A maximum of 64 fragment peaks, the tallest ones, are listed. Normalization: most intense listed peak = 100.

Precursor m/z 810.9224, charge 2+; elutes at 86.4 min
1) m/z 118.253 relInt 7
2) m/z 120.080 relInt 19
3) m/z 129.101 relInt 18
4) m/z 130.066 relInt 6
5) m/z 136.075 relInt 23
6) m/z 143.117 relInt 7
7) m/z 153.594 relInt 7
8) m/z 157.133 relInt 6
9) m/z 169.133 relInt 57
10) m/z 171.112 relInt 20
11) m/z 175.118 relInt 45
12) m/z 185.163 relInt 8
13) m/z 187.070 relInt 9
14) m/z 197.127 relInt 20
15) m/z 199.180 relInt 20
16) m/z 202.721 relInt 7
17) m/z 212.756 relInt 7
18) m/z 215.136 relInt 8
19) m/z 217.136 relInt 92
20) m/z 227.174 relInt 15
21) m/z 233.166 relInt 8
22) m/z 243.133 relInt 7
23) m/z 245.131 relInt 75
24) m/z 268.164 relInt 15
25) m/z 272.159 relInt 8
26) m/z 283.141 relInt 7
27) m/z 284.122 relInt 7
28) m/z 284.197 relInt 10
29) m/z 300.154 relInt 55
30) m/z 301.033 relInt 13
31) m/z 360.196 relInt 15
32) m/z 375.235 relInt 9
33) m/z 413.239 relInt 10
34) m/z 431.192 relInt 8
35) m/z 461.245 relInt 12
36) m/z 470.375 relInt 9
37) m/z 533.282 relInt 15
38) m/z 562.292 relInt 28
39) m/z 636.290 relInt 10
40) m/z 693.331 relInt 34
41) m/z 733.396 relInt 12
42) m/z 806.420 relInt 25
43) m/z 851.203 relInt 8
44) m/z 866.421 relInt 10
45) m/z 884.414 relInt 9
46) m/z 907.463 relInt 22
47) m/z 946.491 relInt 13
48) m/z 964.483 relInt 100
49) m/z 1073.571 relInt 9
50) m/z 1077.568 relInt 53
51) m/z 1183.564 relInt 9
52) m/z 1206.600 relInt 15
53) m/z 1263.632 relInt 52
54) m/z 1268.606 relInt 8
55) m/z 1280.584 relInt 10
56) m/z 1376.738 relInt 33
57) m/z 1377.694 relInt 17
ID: IMLGELGTLMTTGQR
Confidence: 99%
Precursor mass error: -4.5 ppm
Bond coverage: 12 of 14
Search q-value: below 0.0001
Protein match: Epimerase family protein YfcH (NITMOv2_0139, A0A0K2G6U5)
Residues: 262-276
Species: Nitrospira moscoviensis
Neutral mass: 1619.830 Da
Order taken from the database: I1-M2, G13-Q14
Peak assignments: 143.117 [internal LG-CO], 171.112 [internal LG], 175.118 [y1], 187.070 [internal GE], 197.127 [internal TL-H2O], 215.136 [internal TL], 217.136 [a2], 243.133 [internal EL], 245.131 [b2], 272.159 [internal LGT], 300.154 [internal LGE], 360.196 [y3], 413.239 [internal LGEL], 431.192 [internal MLGE], 461.245 [y4], 562.292 [y5], 693.331 [y6], 806.420 [y7], 907.463 [y8], 964.483 [y9], 1077.568 [y10], 1206.600 [y11], 1263.632 [y12]

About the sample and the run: Material from Nitrospira moscoviensis was analysed. Sample conditions: run type: fraction series; strain: M-1; genome: NZ_CP011801.1; material: cells; medium: NOB mineral salts medium with nitrite; setting: membrane bioreactor, steady state; extract: soluble protein fraction, high pH reversed-phase fractionated; fraction: high pH fraction 8. Proteins were subjected to digestion with trypsin. Measurements were performed with Q Exactive as the instrument.